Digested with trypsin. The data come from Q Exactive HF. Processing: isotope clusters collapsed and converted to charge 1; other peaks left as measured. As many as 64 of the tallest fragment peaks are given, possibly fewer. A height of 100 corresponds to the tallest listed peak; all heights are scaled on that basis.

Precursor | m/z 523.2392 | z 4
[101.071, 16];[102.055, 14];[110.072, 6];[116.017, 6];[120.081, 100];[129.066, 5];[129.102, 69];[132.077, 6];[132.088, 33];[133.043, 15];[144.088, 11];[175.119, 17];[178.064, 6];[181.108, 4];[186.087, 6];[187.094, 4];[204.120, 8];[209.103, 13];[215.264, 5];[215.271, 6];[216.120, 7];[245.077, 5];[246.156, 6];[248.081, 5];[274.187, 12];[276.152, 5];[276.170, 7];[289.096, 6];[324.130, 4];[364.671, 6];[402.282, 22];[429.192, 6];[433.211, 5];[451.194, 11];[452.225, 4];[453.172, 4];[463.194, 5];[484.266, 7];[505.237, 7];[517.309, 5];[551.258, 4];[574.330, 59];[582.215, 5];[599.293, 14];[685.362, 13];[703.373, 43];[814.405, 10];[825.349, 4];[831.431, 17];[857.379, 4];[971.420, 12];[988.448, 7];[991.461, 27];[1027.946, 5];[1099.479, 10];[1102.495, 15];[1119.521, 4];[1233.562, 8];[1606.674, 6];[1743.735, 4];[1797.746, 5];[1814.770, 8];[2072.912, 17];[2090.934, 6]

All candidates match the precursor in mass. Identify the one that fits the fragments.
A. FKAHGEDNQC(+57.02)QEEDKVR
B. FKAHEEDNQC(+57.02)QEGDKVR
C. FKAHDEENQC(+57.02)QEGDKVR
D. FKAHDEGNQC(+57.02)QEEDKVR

Candidate C. The b and y ions that match come to 11 for A, 20 for B, 22 for C and 13 for D.

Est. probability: 98%
Ion assignments: 101.071 [immonium Q]; 102.055 [immonium E]; 110.072 [immonium H]; 120.081 [immonium F]; 133.043 [immonium C(cam)]; 175.119 [y1]; 181.108 [AH-CO internal]; 209.103 [AH internal]; 245.077 [DE internal]; 274.187 [y2]; 276.170 [b2]; 289.096 [QC(+57.02) internal]; 324.130 [AHD internal]; 364.671 [b6++]; 402.282 [y3]; 429.192 [b7++]; 452.225 [KAHD internal]; 453.172 [AHDE internal]; 463.194 [b11+++]; 484.266 [b4]; 517.309 [y4]; 551.258 [y9-H2O++]; 574.330 [y5]; 599.293 [b5]; 685.362 [y6-H2O]; 703.373 [y6]; 814.405 [y7-NH3]; 831.431 [y7]; 857.379 [b7]; 971.420 [b8]; 991.461 [y8]; 1099.479 [b9]; 1102.495 [y9-NH3]; 1119.521 [y9]; 1233.562 [y10]; 1606.674 [y13]; 1743.735 [y14]; 1797.746 [y15-NH3]; 1814.770 [y15]